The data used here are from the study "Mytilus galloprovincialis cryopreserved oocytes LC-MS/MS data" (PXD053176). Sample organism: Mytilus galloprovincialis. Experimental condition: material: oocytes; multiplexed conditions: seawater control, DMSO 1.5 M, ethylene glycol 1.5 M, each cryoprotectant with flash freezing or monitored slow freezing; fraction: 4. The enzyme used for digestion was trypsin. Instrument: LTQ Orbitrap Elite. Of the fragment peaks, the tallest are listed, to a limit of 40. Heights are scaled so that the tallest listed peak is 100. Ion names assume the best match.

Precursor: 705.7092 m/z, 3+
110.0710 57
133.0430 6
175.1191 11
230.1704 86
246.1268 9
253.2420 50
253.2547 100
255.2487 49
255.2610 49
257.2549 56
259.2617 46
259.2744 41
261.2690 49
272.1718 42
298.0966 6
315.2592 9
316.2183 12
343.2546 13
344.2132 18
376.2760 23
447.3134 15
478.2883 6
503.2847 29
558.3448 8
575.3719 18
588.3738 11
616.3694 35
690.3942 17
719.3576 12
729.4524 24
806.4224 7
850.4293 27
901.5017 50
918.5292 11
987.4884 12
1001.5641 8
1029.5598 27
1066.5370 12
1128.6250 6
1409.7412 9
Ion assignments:
110.0710: imm H
133.0430: imm C(cam)
230.1704: whole tag
315.2592: a1
343.2546: b1
376.2760: y1
447.3134: y2
503.2847: b2
558.3448: y3-NH3
575.3719: y3
588.3738: a3
616.3694: b3
690.3942: y4
729.4524: b4
850.4293: y5
901.5017: b6
987.4884: y6
1001.5641: a7
1029.5598: b7
1128.6250: b8
Candidates:
1) [+229.1629]-IC[+57.0215]ILGDQVHC[+57.0215]DQAK[+229.1629] (prob. 99%)
Modified residues: a TMT 6/10/11-plex tag on the N-terminus, carbamidomethylation on C2, carbamidomethylation on C10 and a TMT 6/10/11-plex tag on K14 | Molecular formula: C84[13C]8H153N23[15N]2O27S2 | Calculated mass: 2114.1018 Da | Precursor mass error: +1.9 ppm | Share of listed intensity explained: 45% | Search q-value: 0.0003 | Organism: Mytilus galloprovincialis | Observed mass: 2114.106 Da | Residues the ladder does not order: G5-D6